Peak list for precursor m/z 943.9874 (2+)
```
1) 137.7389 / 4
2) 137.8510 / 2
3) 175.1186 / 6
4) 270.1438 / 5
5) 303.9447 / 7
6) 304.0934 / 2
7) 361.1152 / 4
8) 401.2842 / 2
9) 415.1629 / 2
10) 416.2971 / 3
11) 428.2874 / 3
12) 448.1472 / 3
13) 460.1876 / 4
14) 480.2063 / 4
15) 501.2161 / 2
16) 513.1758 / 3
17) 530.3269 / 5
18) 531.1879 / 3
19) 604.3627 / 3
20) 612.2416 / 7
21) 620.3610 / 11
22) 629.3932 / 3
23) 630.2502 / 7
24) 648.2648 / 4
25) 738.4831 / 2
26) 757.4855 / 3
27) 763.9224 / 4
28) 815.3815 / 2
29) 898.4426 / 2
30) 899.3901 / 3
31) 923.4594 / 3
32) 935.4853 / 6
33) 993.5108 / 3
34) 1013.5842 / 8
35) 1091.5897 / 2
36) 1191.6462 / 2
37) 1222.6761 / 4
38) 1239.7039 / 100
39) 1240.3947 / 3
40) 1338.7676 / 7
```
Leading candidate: GMGDSTVPEQQKVELLR (prob. 99%)
Error: +1.8 ppm
Intensity explained: 67%
Source protein: Carnitine O-acetyltransferase (Crat, P47934)
Organism: Mus musculus
Peak labels:
```
1) 137.7389 / 4 "?"
2) 137.8510 / 2 "?"
3) 175.1186 / 6 "y1"
4) 270.1438 / 5 "?"
5) 303.9447 / 7 "?"
6) 304.0934 / 2 "int. MGD"
7) 361.1152 / 4 "b4"
8) 401.2842 / 2 "y3"
9) 415.1629 / 2 "?"
10) 416.2971 / 3 "?"
11) 428.2874 / 3 "?"
12) 448.1472 / 3 "b5"
13) 460.1876 / 4 "?"
14) 480.2063 / 4 "?"
15) 501.2161 / 2 "?"
16) 513.1758 / 3 "?"
17) 530.3269 / 5 "y4"
18) 531.1879 / 3 "b6-H2O"
19) 604.3627 / 3 "?"
20) 612.2416 / 7 "?"
21) 620.3610 / 11 "y10++"
22) 629.3932 / 3 "y5"
23) 630.2502 / 7 "b7-H2O"
24) 648.2648 / 4 "b7"
25) 738.4831 / 2 "?"
26) 757.4855 / 3 "y6"
27) 763.9224 / 4 "y13++"
28) 815.3815 / 2 "?"
29) 898.4426 / 2 "?"
30) 899.3901 / 3 "?"
31) 923.4594 / 3 "?"
32) 935.4853 / 6 "?"
33) 993.5108 / 3 "?"
34) 1013.5842 / 8 "?"
35) 1091.5897 / 2 "?"
36) 1191.6462 / 2 "?"
37) 1222.6761 / 4 "y10-NH3"
38) 1239.7039 / 100 "y10"
39) 1240.3947 / 3 "?"
40) 1338.7676 / 7 "y11"
```

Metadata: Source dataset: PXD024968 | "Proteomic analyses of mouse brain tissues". The sample was taken from Mus musculus. Protein digestion was performed with trypsin. The peptide ions were fragmented by HCD; the mass spectrometer was Q Exactive HF.